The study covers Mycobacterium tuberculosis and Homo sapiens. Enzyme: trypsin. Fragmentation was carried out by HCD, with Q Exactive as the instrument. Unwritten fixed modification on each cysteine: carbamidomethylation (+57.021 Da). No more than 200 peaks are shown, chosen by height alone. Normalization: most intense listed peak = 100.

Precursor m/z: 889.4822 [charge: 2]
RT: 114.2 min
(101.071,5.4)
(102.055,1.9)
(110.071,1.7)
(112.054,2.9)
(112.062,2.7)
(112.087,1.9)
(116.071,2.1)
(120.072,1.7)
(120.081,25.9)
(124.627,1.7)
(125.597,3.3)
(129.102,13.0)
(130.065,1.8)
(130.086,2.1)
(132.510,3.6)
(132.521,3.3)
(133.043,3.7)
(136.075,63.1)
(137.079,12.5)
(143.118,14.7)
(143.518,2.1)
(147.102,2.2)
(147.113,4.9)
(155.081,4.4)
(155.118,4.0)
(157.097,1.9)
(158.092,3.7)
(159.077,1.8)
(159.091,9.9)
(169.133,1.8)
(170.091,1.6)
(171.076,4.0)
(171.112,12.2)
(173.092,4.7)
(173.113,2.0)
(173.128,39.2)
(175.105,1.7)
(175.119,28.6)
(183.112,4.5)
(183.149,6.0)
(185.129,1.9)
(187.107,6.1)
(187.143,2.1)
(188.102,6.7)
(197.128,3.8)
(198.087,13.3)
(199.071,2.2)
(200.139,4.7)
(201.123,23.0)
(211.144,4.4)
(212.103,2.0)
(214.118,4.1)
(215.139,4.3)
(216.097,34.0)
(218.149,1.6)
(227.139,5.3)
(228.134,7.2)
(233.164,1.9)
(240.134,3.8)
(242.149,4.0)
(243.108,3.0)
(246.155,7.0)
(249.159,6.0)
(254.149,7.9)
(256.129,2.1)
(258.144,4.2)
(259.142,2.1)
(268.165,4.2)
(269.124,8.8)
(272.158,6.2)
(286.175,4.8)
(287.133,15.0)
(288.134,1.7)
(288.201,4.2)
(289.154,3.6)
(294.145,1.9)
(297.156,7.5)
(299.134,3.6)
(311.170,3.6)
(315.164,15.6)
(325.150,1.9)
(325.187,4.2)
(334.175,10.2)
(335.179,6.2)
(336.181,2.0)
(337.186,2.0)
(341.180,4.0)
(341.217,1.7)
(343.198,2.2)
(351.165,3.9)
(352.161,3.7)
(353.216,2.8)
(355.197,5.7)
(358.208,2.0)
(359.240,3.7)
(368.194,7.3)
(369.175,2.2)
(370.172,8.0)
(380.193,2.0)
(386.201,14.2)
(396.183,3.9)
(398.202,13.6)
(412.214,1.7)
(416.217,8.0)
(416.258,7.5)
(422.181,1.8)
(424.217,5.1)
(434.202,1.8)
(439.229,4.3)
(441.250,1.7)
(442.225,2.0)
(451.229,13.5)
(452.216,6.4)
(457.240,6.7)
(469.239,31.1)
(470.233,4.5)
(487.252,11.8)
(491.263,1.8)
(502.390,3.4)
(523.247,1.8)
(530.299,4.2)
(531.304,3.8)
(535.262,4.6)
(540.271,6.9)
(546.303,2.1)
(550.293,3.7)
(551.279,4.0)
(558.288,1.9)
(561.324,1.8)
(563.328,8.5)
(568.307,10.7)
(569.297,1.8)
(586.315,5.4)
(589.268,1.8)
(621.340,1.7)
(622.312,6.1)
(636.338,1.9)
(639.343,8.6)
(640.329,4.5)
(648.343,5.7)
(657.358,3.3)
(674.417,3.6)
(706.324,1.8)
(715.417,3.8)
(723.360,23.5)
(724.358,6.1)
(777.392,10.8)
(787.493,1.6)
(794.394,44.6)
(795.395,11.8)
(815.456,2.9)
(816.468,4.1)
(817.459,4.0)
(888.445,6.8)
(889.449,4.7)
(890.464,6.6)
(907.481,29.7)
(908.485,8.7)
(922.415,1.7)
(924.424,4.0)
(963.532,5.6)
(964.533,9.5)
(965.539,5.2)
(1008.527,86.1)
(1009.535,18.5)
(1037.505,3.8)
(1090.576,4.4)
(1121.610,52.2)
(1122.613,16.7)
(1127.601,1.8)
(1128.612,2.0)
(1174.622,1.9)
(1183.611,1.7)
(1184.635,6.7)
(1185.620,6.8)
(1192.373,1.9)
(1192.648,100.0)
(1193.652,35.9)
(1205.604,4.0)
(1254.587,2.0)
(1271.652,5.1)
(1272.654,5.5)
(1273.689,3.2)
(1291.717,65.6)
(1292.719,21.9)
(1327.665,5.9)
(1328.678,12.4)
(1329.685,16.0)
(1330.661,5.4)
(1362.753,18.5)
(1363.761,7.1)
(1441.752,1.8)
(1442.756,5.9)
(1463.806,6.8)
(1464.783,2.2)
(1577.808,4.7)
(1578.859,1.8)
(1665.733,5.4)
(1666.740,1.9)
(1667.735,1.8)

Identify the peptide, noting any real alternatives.
TVNTAVAITLACFGLAR, firm

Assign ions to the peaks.
| m/z | ion |
|---|---|
| 112.087 | R-NH3 immonium |
| 120.081 | F immonium |
| 133.043 | C(cam) immonium |
| 143.118 | internal AV-CO |
| 155.081 | internal TA-H2O |
| 158.092 | y1-NH3 |
| 171.112 | internal AV |
| 173.092 | internal TA |
| 173.128 | a2 |
| 175.119 | y1 |
| 183.112 | b2-H2O |
| 185.129 | internal AI |
| 187.143 | internal IT-CO |
| 188.102 | internal NT-CO |
| 197.128 | internal IT-H2O |
| 198.087 | internal NT-H2O |
| 201.123 | b2 |
| 214.118 | internal VN |
| 215.139 | internal IT |
| 216.097 | internal NT |
| 242.149 | internal AVA |
| 246.155 | y2 |
| 254.149 | internal TAV-H2O |
| 268.165 | internal AIT-H2O |
| 269.124 | internal NTA-H2O |
| 272.158 | internal TAV |
| 286.175 | internal AIT |
| 287.133 | internal NTA |
| 288.134 | internal NTA M+1 |
| 297.156 | b3-H2O |
| 315.164 | b3 |
| 343.198 | internal TAVA |
| 359.240 | y3 |
| 386.201 | internal VNTA |
| 398.202 | b4-H2O |
| 416.217 | b4 |
| 416.258 | y4 |
| 469.239 | b5-H2O |
| 487.252 | b5 |
| 546.303 | y5-NH3 |
| 563.328 | y5 |
| 568.307 | b6-H2O |
| 569.297 | b6-NH3 |
| 586.315 | b6 |
| 639.343 | b7-H2O |
| 640.329 | b7-NH3 |
| 657.358 | b7 |
| 723.360 | y6 |
| 724.358 | y6 M+1 |
| 794.394 | y7 |
| 795.395 | y7 M+1 |
| 907.481 | y8 |
| 908.485 | y8 M+1 |
| 1008.527 | y9 |
| 1009.535 | y9 M+1 |
| 1121.610 | y10 |
| 1122.613 | y10 M+1 |
| 1192.648 | y11 |
| 1193.652 | y11 M+1 |
| 1291.717 | y12 |
| 1292.719 | y12 M+1 |
| 1362.753 | y13 |
| 1363.761 | y13 M+1 |
| 1463.806 | y14 |

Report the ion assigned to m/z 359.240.
m/z 359.240 represents y3, namely the last 3 residues (LAR), charge 1+.

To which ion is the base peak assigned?
At m/z 1192.648 the ion is y11, which denotes the last 11 residues (AITLACFGLAR), charge 1+.

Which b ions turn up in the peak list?
b2, b3, b4, b5, b6 and b7.